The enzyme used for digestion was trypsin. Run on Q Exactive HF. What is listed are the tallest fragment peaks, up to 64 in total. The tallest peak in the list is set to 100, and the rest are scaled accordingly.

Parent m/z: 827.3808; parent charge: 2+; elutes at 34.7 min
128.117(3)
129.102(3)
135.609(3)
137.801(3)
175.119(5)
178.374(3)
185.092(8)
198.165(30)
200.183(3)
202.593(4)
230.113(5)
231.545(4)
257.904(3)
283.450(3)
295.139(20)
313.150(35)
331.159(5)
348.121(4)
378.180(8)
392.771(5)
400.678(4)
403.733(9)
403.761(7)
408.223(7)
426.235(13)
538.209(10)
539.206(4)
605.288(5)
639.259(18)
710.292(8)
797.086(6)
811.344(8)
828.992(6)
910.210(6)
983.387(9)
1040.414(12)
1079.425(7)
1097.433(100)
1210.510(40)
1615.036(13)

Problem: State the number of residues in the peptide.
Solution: Peptide length = 17 residues.

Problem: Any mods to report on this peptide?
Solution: Affirmative: carbamidomethylation on C14 and carbamidomethylation on C15.

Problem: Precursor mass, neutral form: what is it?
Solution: Using (m/z − 1.00728) × 2, the mass is 1652.747 Da.

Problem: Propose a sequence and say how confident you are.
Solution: GATTIIGGGDTATC[Carbamidomethyl]C[Carbamidomethyl]AK (confidence 99%)

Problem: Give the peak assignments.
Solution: 378.180 is y3 +C[Carbamidomethyl]AK; 538.209 is y4 +C[Carbamidomethyl]; 639.259 is y5 +T; 710.292 is y6 +A; 811.344 is y7 +T; 983.387 is y9 +GD; 1040.414 is y10 +G; 1097.433 is y11 +G; 1210.510 is y12 +I; 230.113 is b3 +GAT; 331.159 is b4 +T; 129.102 is y1-H2O; 1079.425 is y11-H2O; 313.150 is b4-H2O; 426.235 is b5-H2O